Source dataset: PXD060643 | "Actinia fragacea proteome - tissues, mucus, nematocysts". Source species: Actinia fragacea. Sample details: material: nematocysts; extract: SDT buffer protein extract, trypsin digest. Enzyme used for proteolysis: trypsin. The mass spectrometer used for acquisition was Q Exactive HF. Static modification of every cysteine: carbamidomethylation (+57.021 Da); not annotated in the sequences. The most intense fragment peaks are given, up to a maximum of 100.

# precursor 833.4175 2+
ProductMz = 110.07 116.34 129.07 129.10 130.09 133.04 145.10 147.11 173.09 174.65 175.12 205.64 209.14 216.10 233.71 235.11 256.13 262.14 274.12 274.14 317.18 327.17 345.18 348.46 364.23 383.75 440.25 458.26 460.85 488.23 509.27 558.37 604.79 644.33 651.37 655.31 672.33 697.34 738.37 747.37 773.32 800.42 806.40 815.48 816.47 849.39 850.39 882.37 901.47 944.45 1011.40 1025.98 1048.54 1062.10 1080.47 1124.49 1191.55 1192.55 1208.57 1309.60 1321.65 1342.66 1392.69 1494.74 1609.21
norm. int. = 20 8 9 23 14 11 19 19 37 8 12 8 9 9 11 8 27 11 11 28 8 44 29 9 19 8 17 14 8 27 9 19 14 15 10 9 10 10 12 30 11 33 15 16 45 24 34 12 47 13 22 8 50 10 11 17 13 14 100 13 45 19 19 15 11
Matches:
- TATALCFTGVRPEDK (almost certain)
Chemical formula: C71H116N20O24S
Monoisotopic mass: 1664.8192 Da
Explained intensity: 59%
Bond coverage: 11 of 14
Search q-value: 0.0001
Neutral mass: 1664.820 Da
Residues the ladder does not order: T1-A2, G9-V10, P12-E13
Identified fragments: 1208.57: y10, 1048.54: y9, 901.47: y8, 1321.65: y11, 327.17: b4-H2O, 173.09: b2, 800.42: y7, 747.37: y13++, 345.18: b4, 274.14: b3, 256.13: b3-H2O, 488.23: y4, 129.10: y1-H2O, 1392.69: y12, 147.11: y1, 145.10: a2, 440.25: b5-H2O, 644.33: y5, 604.79: y10++, 458.26: b5, 130.09: y1-NH3, 1192.55: y10-NH3 iso1, 1191.55: y10-NH3, 738.37: y13-H2O++, 262.14: y2, 133.04: imm C(cam), 274.12: LC internal, 317.18: a4